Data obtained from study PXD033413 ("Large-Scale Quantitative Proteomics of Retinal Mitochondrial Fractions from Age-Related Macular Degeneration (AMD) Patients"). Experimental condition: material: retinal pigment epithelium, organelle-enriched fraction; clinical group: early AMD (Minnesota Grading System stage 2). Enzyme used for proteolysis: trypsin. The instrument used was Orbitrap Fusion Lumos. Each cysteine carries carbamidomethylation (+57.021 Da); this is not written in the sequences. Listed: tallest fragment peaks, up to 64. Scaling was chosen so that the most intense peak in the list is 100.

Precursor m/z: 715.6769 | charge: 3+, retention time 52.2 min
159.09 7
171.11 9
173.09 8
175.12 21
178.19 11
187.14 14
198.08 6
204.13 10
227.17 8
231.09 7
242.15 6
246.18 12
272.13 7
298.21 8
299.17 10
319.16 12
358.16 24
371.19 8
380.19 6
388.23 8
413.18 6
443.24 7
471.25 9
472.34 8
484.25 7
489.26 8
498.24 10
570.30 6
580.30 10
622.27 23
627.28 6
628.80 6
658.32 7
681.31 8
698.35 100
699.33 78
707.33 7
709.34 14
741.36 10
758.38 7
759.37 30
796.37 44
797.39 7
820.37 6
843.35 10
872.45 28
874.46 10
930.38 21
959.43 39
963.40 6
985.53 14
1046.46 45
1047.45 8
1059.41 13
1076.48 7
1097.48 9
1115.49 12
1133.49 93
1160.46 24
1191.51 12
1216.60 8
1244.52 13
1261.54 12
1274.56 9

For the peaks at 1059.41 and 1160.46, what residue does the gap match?
The match is threonine (T): gap 101.05, residue mass 101.05.

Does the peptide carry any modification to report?
No reportable modification.

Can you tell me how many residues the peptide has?
The peptide has 18 residues.

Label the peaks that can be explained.
y1 (175.12); y4 (498.24); y5 (627.28); y7 (843.35); y8 (930.38); y9 (1059.41); y10 (1160.46); b5 (658.32); b6 (759.37); b6++ (380.19); b7 (872.45); b8 (985.53); y7-H2O++ (413.18); b6-H2O (741.36); b6-H2O++ (371.19); b12-H2O++ (707.33)

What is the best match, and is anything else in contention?
RPEFQTLLTESESEHGER
Assignment confidence: confident, 99%
Also possible: none